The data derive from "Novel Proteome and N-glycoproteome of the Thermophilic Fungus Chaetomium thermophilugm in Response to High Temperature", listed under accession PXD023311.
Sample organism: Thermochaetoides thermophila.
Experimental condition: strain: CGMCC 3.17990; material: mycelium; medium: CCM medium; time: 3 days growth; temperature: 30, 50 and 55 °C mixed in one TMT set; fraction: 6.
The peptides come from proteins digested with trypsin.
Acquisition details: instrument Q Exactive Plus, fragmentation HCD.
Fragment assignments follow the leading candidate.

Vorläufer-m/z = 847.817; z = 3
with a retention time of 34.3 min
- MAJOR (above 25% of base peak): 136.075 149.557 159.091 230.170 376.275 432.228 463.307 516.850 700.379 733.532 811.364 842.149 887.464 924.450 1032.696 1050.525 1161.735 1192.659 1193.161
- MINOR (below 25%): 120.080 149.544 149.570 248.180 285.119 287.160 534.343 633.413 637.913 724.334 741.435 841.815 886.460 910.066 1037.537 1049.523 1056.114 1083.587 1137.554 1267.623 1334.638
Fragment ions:
* 136.075 = imm(Y)
* 159.091 = imm(W)
* 230.170 = whole tag
* 376.275 = y1
* 432.228 = b2
* 516.850 = y4++
* 637.913 = y6++
* 724.334 = b4
* 733.532 = y2
* 811.364 = b5
* 841.815 = precursor-H2O+++
* 842.149 = precursor-NH3+++
* 924.450 = b6
* 1032.696 = y4
* 1037.537 = b7
* 1083.587 = b14++
* 1161.735 = y5
* 1267.623 = b9
Possible identities: {"(tmt)-SDYESLLTEIEWLK(tmt)K(tmt)": "almost certain"}
Mods: a TMT 6/10/11-plex tag on the N-terminus, a TMT 6/10/11-plex tag on K14 and a TMT 6/10/11-plex tag on K15
Formula: C109[13C]12H192N21[15N]3O34
Theoretical neutral mass: 2540.4346 Da
Explained intensity: 50%
Backbone bonds with an ion: 10 of 14
Taxon: Chaetomium thermophilum